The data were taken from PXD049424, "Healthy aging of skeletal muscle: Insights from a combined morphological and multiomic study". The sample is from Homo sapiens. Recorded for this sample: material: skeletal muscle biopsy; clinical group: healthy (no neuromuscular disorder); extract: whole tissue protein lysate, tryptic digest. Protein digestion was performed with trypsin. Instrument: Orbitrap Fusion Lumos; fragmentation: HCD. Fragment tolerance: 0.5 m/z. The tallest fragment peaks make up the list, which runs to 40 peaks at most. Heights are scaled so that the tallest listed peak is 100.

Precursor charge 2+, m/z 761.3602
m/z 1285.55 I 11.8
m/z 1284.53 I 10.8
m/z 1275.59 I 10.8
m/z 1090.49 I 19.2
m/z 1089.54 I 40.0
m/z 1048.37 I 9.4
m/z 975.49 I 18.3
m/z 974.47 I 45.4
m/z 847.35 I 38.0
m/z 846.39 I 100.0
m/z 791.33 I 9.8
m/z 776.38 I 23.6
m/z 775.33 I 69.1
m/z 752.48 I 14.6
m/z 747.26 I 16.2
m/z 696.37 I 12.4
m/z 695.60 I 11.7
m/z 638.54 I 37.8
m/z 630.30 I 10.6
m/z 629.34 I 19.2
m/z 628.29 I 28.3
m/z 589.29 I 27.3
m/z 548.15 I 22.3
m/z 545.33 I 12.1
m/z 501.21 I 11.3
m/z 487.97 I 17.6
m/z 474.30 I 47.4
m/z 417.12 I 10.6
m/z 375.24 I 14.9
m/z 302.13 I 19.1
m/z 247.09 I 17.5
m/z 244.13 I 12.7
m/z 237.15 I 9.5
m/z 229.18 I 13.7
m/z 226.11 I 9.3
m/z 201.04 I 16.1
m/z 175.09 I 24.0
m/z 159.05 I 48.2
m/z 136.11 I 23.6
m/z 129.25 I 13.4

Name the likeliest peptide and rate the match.
MDWDKAWDVTVR
ID confidence: 0.99
Other possibilities: none

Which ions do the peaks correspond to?
- y7, 846.39
- y6, 775.33
- Imm-W, 159.05
- y4, 474.30
- y8, 974.47
- y9, 1089.54
- y7 isotope, 847.35
- y10²⁺, 638.54
- y5, 589.29
- y1, 175.09
- y6 isotope, 776.38
- b4, 548.15
- y9 isotope, 1090.49
- y8 isotope, 975.49
- y8²⁺, 487.97
- b2, 247.09
- b6, 747.26
- y3, 375.24
- prec-H2O²⁺, 752.48
- y9²⁺, 545.33
- y10, 1275.59
- b8, 1048.37

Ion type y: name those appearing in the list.
y1, y3, y4, y5, y6, y7, y8, y9 and y10.

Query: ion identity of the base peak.
The signal at m/z 846.39 corresponds to y7, namely the last 7 residues (AWDVTVR), charge 1+.

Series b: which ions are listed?
b2, b4, b6 and b8.